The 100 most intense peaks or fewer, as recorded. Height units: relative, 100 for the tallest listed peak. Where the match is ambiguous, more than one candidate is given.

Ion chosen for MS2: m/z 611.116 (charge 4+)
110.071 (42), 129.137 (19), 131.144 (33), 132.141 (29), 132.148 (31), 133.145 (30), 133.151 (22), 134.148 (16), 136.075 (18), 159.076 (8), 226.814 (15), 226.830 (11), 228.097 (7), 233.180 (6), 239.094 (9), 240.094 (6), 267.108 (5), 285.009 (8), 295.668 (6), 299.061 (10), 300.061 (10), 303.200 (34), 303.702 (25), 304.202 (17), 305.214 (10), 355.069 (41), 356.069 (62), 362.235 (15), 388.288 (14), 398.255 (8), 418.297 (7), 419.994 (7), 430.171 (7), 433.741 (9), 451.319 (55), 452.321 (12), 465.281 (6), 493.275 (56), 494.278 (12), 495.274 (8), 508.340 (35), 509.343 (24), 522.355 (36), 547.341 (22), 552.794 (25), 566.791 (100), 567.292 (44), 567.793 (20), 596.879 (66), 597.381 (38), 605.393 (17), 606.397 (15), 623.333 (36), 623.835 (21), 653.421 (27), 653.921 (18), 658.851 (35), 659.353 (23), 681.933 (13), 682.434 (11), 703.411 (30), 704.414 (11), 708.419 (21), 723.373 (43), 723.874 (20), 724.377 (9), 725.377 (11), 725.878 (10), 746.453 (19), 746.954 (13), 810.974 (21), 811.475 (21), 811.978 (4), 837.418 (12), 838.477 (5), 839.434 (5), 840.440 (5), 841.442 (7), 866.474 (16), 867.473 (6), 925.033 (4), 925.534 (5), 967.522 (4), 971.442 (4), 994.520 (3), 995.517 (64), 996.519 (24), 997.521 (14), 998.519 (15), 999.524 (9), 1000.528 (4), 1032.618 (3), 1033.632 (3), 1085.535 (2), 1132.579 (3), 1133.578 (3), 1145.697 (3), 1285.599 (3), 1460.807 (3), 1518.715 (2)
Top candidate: [+304.2071]-LEVNK[+304.2071]LGEELDAAK[+304.2071]
ID confidence: near certain
Modifications: a TMTpro tag on the N-terminus, a TMTpro tag on K5 and a TMTpro tag on K14
Calculated monoisotopic mass: 2440.4359 Da
Matched intensity: 33%
Bond coverage: 11 of 13
Precursor neutral mass: 2440.435 Da
Labelled peaks: 129.137 tag reporter | 131.144 tag reporter | 132.141 tag reporter | 132.148 tag reporter | 133.145 tag reporter | 133.151 tag reporter | 134.148 tag reporter | 305.214 tag ion | 418.297 b1 | 451.319 y1 | 452.321 y1 isotope | 522.355 y2 | 547.341 b2 | 596.879 b5++ | 597.381 b5++ isotope | 653.421 b6++ | 653.921 b6++ isotope | 681.933 b7++ | 682.434 b7++ isotope | 708.419 y4 | 746.453 b8++ | 746.954 b8++ isotope | 810.974 b9++ | 811.475 b9++ isotope | 811.978 b9++ 2nd isotope | 925.033 b11++ | 925.534 b11++ isotope

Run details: Digest: trypsin. Instrument = Orbitrap Fusion Lumos.